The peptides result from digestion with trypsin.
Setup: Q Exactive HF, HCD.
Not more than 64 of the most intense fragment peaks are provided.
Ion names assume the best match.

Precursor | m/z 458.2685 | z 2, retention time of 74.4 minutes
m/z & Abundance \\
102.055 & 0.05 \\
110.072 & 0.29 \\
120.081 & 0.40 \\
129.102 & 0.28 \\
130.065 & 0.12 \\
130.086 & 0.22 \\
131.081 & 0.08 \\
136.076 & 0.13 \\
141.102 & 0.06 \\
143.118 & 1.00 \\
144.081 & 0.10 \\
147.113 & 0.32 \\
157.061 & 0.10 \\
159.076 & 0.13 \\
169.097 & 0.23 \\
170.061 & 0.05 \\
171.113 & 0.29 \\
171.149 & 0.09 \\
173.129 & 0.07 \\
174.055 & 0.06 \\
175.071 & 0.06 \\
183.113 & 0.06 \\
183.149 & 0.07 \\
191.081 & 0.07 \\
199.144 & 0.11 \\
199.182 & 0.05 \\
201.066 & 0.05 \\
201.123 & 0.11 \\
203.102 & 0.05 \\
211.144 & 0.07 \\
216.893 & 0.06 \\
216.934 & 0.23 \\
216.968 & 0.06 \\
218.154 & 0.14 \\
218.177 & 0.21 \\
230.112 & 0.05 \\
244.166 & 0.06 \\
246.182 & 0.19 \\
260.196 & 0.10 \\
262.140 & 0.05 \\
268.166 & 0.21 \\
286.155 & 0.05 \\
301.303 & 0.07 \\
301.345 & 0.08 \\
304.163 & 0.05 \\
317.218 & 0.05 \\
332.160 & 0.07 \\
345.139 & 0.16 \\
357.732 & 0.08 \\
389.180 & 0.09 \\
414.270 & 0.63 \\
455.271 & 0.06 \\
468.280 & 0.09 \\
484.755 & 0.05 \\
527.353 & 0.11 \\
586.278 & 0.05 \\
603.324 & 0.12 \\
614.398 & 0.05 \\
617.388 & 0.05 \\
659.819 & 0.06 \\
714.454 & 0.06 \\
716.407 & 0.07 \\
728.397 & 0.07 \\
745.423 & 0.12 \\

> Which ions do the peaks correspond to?
  147.113 y1 +K
  244.166 y2 +P
  414.270 y4 +IG
  527.353 y5 +L
  745.423 y7 +AM[+15.9949]
  171.113 b2 +AV
  389.180 b4 +AM[+15.9949]
  129.102 y1-H2O
  130.086 y1-NH3
  728.397 y7-NH3
  143.118 a2
  268.166 internal IGP

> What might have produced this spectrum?
AVAM[+15.9949]LIGPK
Estimated confidence: 98%

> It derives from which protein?
Hydroxymethylglutaryl-CoA synthase, mitochondrial (Hmgcs2, P54869), residues 213 to 221.

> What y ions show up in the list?
y1, y2, y4, y5 and y7.

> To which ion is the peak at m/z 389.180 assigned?
m/z: 389.180 | Ion: b4 | Description: the first 4 residues (AVAM), charge 1+

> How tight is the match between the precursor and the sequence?
The calculated m/z equals 458.2702; accordingly, the error equals -3.8 ppm.